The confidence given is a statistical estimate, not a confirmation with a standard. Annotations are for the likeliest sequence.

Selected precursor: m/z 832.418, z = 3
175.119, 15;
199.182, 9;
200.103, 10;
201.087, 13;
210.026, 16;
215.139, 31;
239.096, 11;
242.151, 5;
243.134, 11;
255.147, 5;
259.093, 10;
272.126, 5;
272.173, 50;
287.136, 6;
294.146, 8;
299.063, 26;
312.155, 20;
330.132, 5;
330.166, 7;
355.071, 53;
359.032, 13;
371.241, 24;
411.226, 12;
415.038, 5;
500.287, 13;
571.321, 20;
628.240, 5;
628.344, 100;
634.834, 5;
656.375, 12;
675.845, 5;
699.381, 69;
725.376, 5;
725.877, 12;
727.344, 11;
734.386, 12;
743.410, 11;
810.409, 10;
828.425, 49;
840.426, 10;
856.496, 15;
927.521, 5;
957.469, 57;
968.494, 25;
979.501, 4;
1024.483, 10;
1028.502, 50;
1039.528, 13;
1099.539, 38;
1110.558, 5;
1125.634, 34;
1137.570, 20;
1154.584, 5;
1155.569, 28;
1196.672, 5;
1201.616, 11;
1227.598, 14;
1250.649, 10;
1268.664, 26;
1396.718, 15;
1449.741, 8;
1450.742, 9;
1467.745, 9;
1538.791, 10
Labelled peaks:
- 628.344: y6
- 699.381: y7
- 957.469: y9
- 272.173: y2
- 1028.502: y10
- 828.425: y8
- 1099.539: y11
- 215.139: a2
- 1155.569: b10
- 1268.664: b11
- 371.241: y3
- 312.155: b3-H2O
- 1137.570: b10-H2O
- 571.321: y5
- 1396.718: b12
- 175.119: y1
- 1227.598: y12
- 500.287: y4
- 201.087: internal AE
- 411.226: b4-H2O
- 725.877: b13-NH3++
- 734.386: b13++
- 727.344: internal PDHYTL
- 243.134: b2
- 810.409: y8-H2O
- 1538.791: b14
- 1024.483: b9-H2O
- 259.093: internal EE
- 200.103: internal QA
- 1250.649: b11-H2O
- 1467.745: b13
- 1450.742: b13-NH3
- 1449.741: b13-H2O
- 330.166: b3
- 242.151: internal LQ
- 330.132: internal AEE
- 725.376: b13-H2O++
- 272.126: internal AAE
- 634.834: b11++
- 255.147: y2-NH3
First choice: EISVPDHYTLLQAAEEAGAEVPR, 99%
Mods: none
Molecular formula: C109H171N29O38
Calculated mass: 2494.2340 Da
Measured neutral mass: 2494.232 Da
Residues whose order the peaks leave open: E1-I2, V4-L10

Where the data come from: The digestion used trypsin. Instrument = Q Exactive.